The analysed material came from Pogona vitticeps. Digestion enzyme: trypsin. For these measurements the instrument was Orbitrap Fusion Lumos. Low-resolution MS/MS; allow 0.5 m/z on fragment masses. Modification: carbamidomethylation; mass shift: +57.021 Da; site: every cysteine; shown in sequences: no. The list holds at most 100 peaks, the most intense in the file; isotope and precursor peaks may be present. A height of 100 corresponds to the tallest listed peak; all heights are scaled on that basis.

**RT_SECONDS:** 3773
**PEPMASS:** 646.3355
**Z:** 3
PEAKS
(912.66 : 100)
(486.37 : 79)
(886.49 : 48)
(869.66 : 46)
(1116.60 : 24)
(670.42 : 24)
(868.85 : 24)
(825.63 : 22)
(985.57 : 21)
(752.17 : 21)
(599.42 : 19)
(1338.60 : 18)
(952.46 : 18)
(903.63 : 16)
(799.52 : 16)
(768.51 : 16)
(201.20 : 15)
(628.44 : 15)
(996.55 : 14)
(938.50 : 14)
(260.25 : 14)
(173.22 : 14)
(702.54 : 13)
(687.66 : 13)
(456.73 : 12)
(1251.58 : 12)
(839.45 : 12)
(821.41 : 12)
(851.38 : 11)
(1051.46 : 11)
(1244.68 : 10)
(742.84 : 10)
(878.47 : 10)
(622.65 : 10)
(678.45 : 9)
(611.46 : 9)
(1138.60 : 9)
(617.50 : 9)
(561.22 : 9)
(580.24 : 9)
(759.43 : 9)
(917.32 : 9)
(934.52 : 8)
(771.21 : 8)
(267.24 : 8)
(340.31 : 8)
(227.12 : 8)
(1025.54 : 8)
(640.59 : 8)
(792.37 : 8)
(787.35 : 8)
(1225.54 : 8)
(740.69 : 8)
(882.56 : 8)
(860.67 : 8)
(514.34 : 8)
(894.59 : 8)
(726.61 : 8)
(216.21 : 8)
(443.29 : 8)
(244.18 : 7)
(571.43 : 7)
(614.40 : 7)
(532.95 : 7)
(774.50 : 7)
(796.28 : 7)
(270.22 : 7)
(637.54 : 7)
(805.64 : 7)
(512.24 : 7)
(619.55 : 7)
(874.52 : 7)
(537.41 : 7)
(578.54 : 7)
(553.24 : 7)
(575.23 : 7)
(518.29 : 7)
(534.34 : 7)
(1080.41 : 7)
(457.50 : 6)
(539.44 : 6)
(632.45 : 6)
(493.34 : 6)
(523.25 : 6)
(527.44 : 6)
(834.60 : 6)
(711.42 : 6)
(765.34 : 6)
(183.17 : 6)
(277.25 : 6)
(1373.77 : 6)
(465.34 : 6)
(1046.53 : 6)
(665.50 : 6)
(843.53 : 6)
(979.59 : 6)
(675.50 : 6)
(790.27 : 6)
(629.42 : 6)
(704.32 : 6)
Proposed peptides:
#1 ISSFEEKMVSEAIPELK (99%)
Mods: none
Elemental formula: C86H141N19O29S
Monoisotopic mass: 1935.9863 Da
Mass error: -0.9 ppm
Share of listed intensity explained: 51%
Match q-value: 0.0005
From protein: Malate dehydrogenase (MDH2, A0ABM5EMH6)
Position in protein: 308-324
Organism: Pogona vitticeps
Residues the ladder does not order: P14-E15, L16-K17
Assignments: 173.22 is a(2), 183.17 is b(2)-18, 201.20 is b(2), 260.25 is y(2), 270.22 is b(3)-18, 486.37 is y(4), 493.34 is y(9)^2, 599.42 is y(5), 640.59 is parent-18^3, 670.42 is y(6), 678.45 is y(12)-18^2, 687.66 is y(12)^2, 726.61 is b(13)^2, 752.17 is y(13)^2, 799.52 is y(7), 821.41 is b(7), 825.63 is y(14)^2, 839.45 is b(15)^2, 868.85 is y(15)^2, 886.49 is y(8), 903.63 is y(16)-18^2, 912.66 is y(16)^2, 952.46 is b(8), 985.57 is y(9), 1051.46 is b(9), 1116.60 is y(10), 1138.60 is b(10), 1244.68 is y(11), 1338.60 is b(12), 1373.77 is y(12)